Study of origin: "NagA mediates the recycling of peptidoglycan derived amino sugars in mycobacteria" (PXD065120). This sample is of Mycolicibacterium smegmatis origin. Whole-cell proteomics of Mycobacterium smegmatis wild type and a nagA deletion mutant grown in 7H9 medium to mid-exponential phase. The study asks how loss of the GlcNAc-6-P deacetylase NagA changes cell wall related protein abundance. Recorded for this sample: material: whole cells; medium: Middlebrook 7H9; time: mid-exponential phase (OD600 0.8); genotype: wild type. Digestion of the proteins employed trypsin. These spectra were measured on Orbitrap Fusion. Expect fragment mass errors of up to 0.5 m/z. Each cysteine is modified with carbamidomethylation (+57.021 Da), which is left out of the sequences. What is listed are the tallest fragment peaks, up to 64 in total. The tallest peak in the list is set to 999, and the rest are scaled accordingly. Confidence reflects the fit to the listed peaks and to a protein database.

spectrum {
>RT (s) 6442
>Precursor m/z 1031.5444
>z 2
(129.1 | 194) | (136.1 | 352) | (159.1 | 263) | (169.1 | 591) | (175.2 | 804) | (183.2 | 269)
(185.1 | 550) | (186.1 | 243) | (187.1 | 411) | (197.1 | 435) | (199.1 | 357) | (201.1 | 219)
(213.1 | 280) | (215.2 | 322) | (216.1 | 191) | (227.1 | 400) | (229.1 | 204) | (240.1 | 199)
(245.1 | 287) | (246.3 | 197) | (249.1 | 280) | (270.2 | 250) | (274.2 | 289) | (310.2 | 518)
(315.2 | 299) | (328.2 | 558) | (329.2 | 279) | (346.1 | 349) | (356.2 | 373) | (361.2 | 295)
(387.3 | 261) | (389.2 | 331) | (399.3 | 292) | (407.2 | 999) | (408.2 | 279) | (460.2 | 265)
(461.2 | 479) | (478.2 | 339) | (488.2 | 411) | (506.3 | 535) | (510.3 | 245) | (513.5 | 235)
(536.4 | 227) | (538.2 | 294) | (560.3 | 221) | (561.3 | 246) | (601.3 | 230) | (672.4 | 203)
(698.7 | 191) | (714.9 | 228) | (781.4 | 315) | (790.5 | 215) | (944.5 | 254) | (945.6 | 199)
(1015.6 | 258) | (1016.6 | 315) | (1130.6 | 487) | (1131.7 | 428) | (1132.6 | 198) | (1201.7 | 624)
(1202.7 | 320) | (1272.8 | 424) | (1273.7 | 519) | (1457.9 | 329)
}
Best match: SGFDVVGQAADATELLTLVR (very strong)
Modified residues: none
Calculated monoisotopic mass: 2061.0742 Da
Precursor mass error: +0.0 ppm
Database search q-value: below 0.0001
Protein match: Two-component system response regulator (MSMEI_0957, I7FXE1)
Protein positions: 26-45
Precursor neutral mass: 2061.074 Da
Ion assignments:
407.2,b4
175.2,y1
1201.7,y11
506.3,b5
1130.6,y10
1131.7,y10 M+1
1272.8,y12
488.2,b5-18 or y4
389.2,b4-18
1457.9,y14
1202.7,y11 M+1
274.2,y2 or b3-18
408.2,b4 M+1
387.3,y3
1015.6,y9
944.5,y8
601.3,y5 or y11^2
790.5,b8